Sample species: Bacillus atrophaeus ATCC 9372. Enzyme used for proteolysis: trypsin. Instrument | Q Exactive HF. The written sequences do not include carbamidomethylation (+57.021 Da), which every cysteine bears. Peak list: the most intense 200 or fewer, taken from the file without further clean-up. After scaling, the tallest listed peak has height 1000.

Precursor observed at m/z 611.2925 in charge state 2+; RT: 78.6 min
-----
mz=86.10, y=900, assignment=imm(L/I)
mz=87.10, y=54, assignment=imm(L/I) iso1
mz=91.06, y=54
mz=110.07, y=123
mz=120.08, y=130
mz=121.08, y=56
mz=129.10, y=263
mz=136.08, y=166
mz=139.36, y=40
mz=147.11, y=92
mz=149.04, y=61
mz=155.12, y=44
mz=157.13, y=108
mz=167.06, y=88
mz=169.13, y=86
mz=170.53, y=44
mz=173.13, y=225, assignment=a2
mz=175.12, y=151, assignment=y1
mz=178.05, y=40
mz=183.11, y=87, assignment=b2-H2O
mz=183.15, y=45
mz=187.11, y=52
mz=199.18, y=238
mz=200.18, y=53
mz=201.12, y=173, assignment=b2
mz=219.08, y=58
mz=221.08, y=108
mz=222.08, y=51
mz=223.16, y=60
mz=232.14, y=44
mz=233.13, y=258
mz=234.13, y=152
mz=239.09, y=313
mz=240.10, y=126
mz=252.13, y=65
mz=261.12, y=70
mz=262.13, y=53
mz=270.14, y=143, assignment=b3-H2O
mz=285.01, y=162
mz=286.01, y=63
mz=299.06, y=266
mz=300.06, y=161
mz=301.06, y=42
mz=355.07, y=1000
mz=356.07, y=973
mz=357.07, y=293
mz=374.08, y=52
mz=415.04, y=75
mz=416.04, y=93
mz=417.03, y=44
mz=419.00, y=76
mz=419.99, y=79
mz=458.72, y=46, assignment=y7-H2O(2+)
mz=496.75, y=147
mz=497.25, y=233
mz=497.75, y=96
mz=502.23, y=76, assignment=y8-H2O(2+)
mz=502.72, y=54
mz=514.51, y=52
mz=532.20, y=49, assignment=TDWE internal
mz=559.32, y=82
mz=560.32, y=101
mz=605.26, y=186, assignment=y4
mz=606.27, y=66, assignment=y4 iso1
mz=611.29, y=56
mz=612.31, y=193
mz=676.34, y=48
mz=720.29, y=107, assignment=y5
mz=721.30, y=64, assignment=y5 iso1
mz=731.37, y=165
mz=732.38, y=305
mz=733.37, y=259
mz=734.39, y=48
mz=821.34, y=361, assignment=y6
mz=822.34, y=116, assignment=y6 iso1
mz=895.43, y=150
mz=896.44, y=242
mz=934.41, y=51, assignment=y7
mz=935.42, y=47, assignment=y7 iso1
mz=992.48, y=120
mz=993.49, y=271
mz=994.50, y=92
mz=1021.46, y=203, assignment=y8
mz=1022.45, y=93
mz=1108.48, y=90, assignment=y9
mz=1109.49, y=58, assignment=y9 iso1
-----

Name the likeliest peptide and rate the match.
LSSITDWEDR 99%

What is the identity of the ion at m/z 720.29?
That peak, m/z 720.29, is y5: the last 5 residues (DWEDR), charge 1+.

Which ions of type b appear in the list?
b2.

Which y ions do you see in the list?
y1, y4, y5, y6, y7, y8 and y9.